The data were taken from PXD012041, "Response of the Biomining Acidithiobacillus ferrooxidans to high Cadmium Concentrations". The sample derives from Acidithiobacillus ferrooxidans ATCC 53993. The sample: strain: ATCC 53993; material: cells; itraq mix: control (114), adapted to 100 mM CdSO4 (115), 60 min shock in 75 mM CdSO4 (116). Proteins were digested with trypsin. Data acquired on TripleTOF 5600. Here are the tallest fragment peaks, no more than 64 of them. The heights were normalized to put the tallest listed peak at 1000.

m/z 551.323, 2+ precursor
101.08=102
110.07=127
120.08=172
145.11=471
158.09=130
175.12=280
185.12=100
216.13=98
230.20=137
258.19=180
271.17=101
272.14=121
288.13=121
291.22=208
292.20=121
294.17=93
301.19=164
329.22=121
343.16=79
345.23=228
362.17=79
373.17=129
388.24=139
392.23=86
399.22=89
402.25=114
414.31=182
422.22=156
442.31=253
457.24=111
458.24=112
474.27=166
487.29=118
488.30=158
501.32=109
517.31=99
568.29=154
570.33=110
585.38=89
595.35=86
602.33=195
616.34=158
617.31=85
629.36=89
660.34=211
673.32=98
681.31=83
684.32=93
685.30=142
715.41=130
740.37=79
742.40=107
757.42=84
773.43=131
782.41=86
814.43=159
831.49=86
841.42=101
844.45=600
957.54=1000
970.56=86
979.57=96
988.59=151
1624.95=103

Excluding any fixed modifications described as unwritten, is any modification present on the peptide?
Yep: an iTRAQ 4-plex tag on the N-terminus.

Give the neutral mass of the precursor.
The m/z less the proton mass (1.00728), all multiplied by 2, is 1100.631 Da.

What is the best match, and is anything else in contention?
  (itraq4)-LALWEGLR (confident)

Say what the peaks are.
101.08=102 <none>
110.07=127 <none>
120.08=172 <none>
145.11=471 <none>
158.09=130 <y_1-NH3>
175.12=280 <y_1>
185.12=100 <none>
216.13=98 <none>
230.20=137 <a_1>
258.19=180 <b_1>
271.17=101 <none>
272.14=121 <none>
288.13=121 <none>
291.22=208 <none>
292.20=121 <none>
294.17=93 <none>
301.19=164 <none>
329.22=121 <b_2>
343.16=79 <none>
345.23=228 <y_3>
362.17=79 <none>
373.17=129 <none>
388.24=139 <none>
392.23=86 <none>
399.22=89 <none>
402.25=114 <none>
414.31=182 <none>
422.22=156 <none>
442.31=253 <b_3>
457.24=111 <y_4-NH3>
458.24=112 <none>
474.27=166 <y_4>
487.29=118 <none>
488.30=158 <none>
501.32=109 <none>
517.31=99 <none>
568.29=154 <none>
570.33=110 <none>
585.38=89 <none>
595.35=86 <none>
602.33=195 <none>
616.34=158 <none>
617.31=85 <none>
629.36=89 <none>
660.34=211 <y_5>
673.32=98 <none>
681.31=83 <none>
684.32=93 <none>
685.30=142 <none>
715.41=130 <none>
740.37=79 <none>
742.40=107 <none>
757.42=84 <none>
773.43=131 <y_6>
782.41=86 <none>
814.43=159 <none>
831.49=86 <none>
841.42=101 <none>
844.45=600 <none>
957.54=1000 <none>
970.56=86 <none>
979.57=96 <none>
988.59=151 <none>
1624.95=103 <none>

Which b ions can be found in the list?
b1, b2 and b3.